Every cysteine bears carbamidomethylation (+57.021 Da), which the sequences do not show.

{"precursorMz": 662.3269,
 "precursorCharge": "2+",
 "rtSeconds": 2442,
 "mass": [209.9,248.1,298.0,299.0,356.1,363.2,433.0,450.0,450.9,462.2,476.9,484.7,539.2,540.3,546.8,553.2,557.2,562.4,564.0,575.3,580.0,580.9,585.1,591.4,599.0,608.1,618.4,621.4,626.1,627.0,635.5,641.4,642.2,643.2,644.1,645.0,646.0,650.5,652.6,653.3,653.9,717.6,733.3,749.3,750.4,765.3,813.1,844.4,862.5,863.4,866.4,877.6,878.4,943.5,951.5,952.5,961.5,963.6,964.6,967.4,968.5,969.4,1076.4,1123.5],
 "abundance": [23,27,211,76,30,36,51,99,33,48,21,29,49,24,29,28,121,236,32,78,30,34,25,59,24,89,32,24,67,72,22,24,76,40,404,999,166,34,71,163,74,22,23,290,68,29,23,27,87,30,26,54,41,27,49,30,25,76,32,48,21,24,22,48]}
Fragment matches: 363.2 y3 +DTK, 591.4 y5 +EV, 749.3 y7 +SA, 862.5 y8 +I, 963.6 y9 +T, 562.4 y10^2 +C, 575.3 b5, 733.3 b7 +SA, 961.5 b9 +EV, 943.5 b9-H2O, 653.3 precursor-H2O^2, 750.4 y7 isotope, 863.4 y8 isotope, 964.6 y9 isotope
Interpretation: SLCTISAEVDTK 99%
Precursor mass error: +0.4 ppm
Intensity explained: 25%
Backbone bonds with an ion: 6 of 11
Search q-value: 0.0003
Neutral mass: 1322.639 Da
Order taken from the database: S1-L2, S6-A7, E8-V9, D10-K12

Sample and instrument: Protein digestion was performed with trypsin. Fragmentation = CID. Fragment m/z values are accurate only to about 0.5.